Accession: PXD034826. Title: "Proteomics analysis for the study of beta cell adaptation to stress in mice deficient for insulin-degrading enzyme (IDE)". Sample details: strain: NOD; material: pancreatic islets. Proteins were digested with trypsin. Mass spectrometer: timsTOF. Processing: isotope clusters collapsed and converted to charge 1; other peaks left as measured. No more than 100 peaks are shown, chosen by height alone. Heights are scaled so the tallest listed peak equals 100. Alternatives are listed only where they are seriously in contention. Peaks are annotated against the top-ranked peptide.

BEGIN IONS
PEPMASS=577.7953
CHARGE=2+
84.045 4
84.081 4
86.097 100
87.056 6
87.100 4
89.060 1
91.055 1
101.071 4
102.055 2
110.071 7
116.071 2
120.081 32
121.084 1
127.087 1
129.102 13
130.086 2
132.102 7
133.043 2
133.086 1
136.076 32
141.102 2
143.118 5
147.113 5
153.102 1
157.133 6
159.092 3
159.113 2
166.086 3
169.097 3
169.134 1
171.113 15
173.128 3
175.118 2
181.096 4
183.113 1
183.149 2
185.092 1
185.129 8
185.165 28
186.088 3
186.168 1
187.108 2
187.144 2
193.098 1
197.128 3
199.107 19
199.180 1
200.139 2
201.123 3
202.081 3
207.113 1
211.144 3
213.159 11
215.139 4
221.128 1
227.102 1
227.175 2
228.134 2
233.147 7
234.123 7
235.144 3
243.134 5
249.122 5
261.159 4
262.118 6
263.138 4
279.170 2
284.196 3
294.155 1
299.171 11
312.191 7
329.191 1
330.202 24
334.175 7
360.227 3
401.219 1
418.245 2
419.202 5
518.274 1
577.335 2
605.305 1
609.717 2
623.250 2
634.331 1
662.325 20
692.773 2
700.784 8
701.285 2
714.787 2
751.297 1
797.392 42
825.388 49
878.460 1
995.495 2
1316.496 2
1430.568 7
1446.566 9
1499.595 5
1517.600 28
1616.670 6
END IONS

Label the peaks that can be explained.
Imm-L/I	86.097
Imm-L/I 13C	87.100
Imm-F	120.081
Imm-F 13C	121.084
y1	132.102
Imm-Y	136.076
internal VS-CO	159.113
internal VS-H2O	169.097
internal PT-CO	171.113
internal PT-H2O	181.096
internal VS	187.108
internal PT	199.107
y2-H2O	215.139
y2	233.147
y3-H2O	312.191
y3	330.202
b3	419.202
b4	518.274
b5	605.305
a6	634.331
b6	662.325
a7	797.392
b7	825.388

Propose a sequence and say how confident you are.
RFDVSGYPTL, 99%

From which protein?
Protein disulfide-isomerase A4 (Pdia4, P08003), residues 239 to 248.

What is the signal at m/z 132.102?
m/z 132.102: y1, the last residue (L), charge 1+.

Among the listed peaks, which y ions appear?
y1, y2 and y3.

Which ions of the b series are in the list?
b3, b4, b5, b6 and b7.